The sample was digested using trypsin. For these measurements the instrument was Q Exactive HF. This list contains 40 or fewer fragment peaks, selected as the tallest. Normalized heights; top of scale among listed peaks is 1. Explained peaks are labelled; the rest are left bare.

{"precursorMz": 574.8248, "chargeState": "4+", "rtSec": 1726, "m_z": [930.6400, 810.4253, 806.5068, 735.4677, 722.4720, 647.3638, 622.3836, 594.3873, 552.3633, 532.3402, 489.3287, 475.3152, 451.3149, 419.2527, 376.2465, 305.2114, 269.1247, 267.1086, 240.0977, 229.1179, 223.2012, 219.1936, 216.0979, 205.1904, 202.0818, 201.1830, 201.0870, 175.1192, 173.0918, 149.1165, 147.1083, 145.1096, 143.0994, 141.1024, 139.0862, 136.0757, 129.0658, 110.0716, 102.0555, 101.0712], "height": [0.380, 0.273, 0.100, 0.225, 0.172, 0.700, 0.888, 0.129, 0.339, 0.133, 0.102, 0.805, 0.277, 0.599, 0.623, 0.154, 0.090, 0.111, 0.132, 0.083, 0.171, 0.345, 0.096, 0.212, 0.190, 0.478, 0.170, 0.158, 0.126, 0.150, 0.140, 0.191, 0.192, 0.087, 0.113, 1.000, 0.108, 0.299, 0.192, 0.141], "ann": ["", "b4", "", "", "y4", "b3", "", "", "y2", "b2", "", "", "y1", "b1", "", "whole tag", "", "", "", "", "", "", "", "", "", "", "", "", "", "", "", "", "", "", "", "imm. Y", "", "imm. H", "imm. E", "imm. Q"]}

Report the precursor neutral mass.
2295.270 Da, calculated as (m/z − 1.00728) × 4.

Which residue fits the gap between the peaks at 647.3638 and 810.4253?
Gap: 163.0615 | Match: tyrosine (Y) | Residue mass: 163.0633

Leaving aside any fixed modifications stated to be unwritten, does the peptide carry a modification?
Yes, the peptide has an iTRAQ 8-plex tag on the N-terminus and an iTRAQ 8-plex tag on K15.

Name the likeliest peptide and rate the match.
(+304.21)-NIDYVAQSIHEAVTK(+304.21) 99%

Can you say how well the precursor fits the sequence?
The expected m/z is 574.8244, making the error +0.7 ppm.

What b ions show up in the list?
b1, b2, b3 and b4.

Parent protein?
Aspartate aminotransferase (A0A3Q1H9V7), residues 394 to 408.

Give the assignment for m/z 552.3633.
m/z 552.3633 is y2: the last 2 residues (TK), charge 1+.